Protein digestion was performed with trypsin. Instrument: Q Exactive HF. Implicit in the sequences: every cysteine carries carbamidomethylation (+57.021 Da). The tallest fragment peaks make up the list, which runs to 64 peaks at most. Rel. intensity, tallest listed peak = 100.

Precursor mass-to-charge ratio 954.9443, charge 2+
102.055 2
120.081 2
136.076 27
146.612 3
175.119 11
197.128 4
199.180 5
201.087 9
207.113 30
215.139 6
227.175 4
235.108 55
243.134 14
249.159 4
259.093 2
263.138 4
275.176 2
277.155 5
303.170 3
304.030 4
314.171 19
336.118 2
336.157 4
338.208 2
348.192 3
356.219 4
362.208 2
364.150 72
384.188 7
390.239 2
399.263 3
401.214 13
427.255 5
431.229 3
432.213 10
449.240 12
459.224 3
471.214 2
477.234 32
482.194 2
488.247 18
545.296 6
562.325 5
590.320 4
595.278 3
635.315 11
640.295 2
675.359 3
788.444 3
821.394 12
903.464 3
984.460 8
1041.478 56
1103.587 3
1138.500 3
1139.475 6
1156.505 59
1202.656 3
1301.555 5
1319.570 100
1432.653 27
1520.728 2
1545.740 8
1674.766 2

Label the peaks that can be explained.
- y1 +R, 175.12
- y3 +PE, 401.21
- y4 +S, 488.25
- y5 +F, 635.32
- y6 +W, 821.39
- y7 +Y, 984.46
- y8 +G, 1041.48
- y9 +N[+0.9840], 1156.51
- y10 +Y, 1319.57
- y11 +I, 1432.65
- y12 +L, 1545.74
- y13 +E, 1674.77
- b2 +YA, 235.11
- b3 +E, 364.15
- b4 +L, 477.23
- b5 +I, 590.32
- y3-NH3, 384.19
- y9-H2O, 1138.50
- y9-NH3, 1139.48
- y10-H2O, 1301.56
- b4-H2O, 459.22
- a2, 207.11
- a3, 336.16
- a4, 449.24
- a5, 562.33
- int LI-CO, 199.18
- int AE, 201.09
- int EL-CO, 215.14
- int LI, 227.18
- int EL, 243.13
- int IY-CO, 249.16
- int IY, 277.16
- int AEL, 314.17
- int YN[+0.9840]G, 336.12
- int ELI-H2O, 338.21
- int ELI, 356.22
- int LIY, 390.24
- int AELI, 427.26
- Imm-E, 102.06
- Imm-F, 120.08
- Imm-Y, 136.08

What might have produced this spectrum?
YAELIYN[+0.9840]GYWFSPER
Conf.: 99%

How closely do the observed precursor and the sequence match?
Using the theoretical m/z of 954.9438, one obtains an error of +0.5 ppm.

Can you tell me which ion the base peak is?
Ion: y10. m/z: 1319.570. Corresponds to the last 10 residues (YNGYWFSPER), charge 1+.

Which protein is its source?
Argininosuccinate synthase (argG, A0AAI8MPP7), residues 311 to 325.

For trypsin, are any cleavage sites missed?
There are none.